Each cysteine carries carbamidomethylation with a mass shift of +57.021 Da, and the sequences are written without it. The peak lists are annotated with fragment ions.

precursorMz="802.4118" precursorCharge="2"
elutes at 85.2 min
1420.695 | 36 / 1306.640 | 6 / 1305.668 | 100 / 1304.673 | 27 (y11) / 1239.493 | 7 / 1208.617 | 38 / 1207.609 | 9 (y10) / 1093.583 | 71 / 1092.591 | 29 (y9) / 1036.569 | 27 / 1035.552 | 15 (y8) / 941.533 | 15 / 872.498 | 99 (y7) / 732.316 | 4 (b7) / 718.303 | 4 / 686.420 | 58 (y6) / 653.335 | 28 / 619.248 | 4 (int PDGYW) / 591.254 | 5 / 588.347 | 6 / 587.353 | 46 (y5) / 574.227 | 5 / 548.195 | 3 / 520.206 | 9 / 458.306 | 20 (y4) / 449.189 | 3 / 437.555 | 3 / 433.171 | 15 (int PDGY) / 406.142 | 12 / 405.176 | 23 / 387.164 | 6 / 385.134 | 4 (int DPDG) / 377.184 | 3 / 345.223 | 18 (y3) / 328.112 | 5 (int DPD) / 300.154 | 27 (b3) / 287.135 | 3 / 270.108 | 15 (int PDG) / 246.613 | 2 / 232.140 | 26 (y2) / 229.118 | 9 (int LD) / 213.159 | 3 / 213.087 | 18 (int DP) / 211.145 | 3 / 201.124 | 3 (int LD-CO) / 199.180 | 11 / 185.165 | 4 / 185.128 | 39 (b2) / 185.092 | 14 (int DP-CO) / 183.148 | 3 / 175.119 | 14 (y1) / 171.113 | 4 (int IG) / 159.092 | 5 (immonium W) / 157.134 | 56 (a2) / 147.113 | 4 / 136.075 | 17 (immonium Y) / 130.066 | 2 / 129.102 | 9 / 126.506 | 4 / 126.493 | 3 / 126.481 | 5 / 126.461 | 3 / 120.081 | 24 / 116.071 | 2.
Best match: ALDPDGYWVEIIGR
Confidence: very strong
Theoretical neutral mass: 1602.8042 Da | Precursor error: +3.0 ppm | Protein: Lactoylglutathione lyase (SMACR_03451, A0A8S8ZWS3) | Organism: Sordaria macrospora | Specificity: one end was not made by the enzyme

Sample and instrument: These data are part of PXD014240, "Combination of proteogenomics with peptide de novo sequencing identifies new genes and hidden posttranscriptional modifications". Organism(s): Sordaria macrospora. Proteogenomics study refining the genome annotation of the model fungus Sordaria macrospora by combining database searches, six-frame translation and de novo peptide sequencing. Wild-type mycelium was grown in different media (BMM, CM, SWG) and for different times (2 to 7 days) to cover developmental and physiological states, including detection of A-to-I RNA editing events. Experimental condition: strain: R19027 (wild type); genotype: wild type; genome: PRJNA391581; material: mycelium; time: 7 days; medium: BMM liquid medium; method: trypsin digestion, pH 8. Proteins were subjected to digestion with trypsin.